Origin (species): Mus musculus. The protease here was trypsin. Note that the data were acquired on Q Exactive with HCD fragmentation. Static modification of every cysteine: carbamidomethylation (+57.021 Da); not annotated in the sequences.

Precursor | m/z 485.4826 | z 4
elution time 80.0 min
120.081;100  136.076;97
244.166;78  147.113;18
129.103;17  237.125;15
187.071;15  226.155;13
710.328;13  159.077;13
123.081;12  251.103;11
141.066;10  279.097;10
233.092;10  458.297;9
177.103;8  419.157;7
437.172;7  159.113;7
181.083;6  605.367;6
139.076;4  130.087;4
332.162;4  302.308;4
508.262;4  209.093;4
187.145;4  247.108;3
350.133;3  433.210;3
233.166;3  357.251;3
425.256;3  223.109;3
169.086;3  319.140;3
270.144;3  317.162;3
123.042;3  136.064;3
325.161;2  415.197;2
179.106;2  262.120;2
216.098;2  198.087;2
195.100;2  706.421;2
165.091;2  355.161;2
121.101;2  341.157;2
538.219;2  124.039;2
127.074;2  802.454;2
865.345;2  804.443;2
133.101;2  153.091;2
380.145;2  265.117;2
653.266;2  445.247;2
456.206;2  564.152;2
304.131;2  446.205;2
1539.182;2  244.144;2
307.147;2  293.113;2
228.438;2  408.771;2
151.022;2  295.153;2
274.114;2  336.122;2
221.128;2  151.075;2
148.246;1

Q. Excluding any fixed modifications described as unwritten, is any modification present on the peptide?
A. No, nothing to report.

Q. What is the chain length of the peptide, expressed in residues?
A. 17 amino acid residues.

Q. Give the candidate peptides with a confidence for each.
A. GEYSVTYDGFNTFTIPK
ID confidence: 99%
Other candidates: none

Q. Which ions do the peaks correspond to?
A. 120.081 (imm F) | 129.103 (y1-H2O) | 130.087 (y1-NH3) | 136.076 (imm Y) | 147.113 (y1) | 159.077 (a2) | 187.071 (b2) | 198.087 (internal-NT-H2O) | 216.098 (internal-NT) | 223.109 (internal-YS-CO) | 226.155 (y2-H2O) | 233.092 (internal-YS-H2O) | 237.125 (internal-TY-CO) | 244.166 (y2) | 247.108 (internal-TY-H2O) | 251.103 (internal-YS) | 262.120 (internal-FN) | 265.117 (internal-TY) | 279.097 (internal-YD) | 293.113 (internal-EY) | 319.140 (internal-GFN) | 336.122 (internal-YDG) | 350.133 (b3) | 357.251 (y3) | 380.145 (internal-EYS) | 419.157 (b4-H2O) | 437.172 (b4) | 458.297 (y4) | 605.367 (y5) | 706.421 (y6) | 802.454 (y7-H2O)

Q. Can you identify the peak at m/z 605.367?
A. The peak at m/z 605.367 comes from y5, that is, the last 5 residues (FTIPK), charge 1+.